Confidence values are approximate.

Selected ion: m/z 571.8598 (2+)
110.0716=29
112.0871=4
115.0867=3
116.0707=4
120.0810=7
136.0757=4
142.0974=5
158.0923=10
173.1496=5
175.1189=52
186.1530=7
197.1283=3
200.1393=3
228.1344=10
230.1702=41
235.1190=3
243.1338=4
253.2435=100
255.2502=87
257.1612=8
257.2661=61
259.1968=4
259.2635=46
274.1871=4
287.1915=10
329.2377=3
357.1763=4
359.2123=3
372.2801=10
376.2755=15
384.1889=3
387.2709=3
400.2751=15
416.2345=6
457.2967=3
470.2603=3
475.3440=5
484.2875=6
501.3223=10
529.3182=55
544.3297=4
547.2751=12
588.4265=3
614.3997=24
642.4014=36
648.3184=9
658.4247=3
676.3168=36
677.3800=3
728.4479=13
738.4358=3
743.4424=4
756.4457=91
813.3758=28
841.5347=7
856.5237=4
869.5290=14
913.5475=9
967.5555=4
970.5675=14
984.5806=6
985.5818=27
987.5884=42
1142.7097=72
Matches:
1) [TMT6plex]-GLELNIVR (prob. 0.99)
PTMs: a TMT 6/10/11-plex tag on the N-terminus
Taxon: Pisum sativum
Precursor neutral mass: 1141.705 Da
Order not shown by the fragments: none
Marked peaks: 756.4457 -> b5, 1142.7097 -> prec, 529.3182 -> b3, 175.1189 -> y1, 230.1702 -> tag ion, 642.4014 -> b4, 614.3997 -> y5, 400.2751 -> b2, 869.5290 -> b6, 728.4479 -> a5, 158.0923 -> y1-NH3, 287.1915 -> b1, 372.2801 -> a2, 257.1612 -> y2-NH3, 841.5347 -> a6, 484.2875 -> y4-NH3, 259.1968 -> a1, 743.4424 -> y6, 112.0871 -> imm. R-NH3, 274.1871 -> y2, 357.1763 -> int. ELN, 856.5237 -> y7, 738.4358 -> b5-H2O, 387.2709 -> y3, 470.2603 -> int. LELN

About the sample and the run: Sample: Lathyrus oleraceus subsp. oleraceus. Digestion protease: trypsin. What were the spectra measured on? Q Exactive.